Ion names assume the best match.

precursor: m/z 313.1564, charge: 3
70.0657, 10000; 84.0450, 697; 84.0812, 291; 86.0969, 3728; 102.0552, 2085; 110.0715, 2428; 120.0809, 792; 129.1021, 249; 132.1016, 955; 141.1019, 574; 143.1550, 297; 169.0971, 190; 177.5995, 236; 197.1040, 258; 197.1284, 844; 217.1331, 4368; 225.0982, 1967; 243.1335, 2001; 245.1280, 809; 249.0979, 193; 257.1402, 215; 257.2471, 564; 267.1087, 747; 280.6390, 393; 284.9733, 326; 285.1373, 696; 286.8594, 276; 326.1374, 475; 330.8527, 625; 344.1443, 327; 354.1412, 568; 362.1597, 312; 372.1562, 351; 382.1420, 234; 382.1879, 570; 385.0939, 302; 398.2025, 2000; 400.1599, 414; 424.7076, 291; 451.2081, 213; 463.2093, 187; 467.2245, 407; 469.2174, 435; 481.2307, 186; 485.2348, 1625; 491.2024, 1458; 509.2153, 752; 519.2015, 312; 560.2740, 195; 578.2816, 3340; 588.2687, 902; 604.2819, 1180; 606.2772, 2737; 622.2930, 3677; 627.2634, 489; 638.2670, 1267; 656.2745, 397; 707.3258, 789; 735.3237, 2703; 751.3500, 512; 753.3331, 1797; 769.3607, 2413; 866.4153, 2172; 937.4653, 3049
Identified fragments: 70.0657 immonium P | 217.1331 PF-CO internal | 86.0969 immonium L/I | 622.2930 y5+ | 606.2772 PFHSH internal | 735.3237 PFHSHE internal | 110.0715 immonium H | 769.3607 y6+ | 866.4153 y7+ | 102.0552 immonium E | 243.1335 y2-H2O+ | 398.2025 y3+ | 225.0982 HS internal | 485.2348 y4+ | 491.2024 HSHE internal | 604.2819 y5-H2O+ | 132.1016 y1+ | 245.1280 PF internal | 120.0809 immonium F | 267.1087 HE internal | 84.0450 immonium E-H2O | 141.1019 a2+ | 382.1879 PFH internal | 354.1412 SHE internal | 751.3500 y6-H2O+ | 469.2174 PFHS internal | 467.2245 y4-H2O+ | 424.7076 y7-H2O++ | 197.1040 HS-CO internal | 249.0979 HE-H2O internal | 169.0971 b2+
Matches:
#1 APFHSHEL | confident, 99%
PTMs: none | Formula: C43H60N12O12 | Calculated monoisotopic mass: 936.4454 Da | Explained intensity: 72% | Cleavages seen: 6 of 7 | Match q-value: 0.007 | From protein: Tensin-3 (TNS3, Q68CZ2) | Taxon: Homo sapiens | Observed mass: 936.447 Da | Stretches of unproven order: H6-E7

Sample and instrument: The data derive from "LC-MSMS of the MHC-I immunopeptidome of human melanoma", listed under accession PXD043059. Species of origin: Homo sapiens. Recorded for this sample: extract: MHC class I immunoprecipitated peptides. Peptides analyzed as is, no protease digest. Recorded on orbitrap.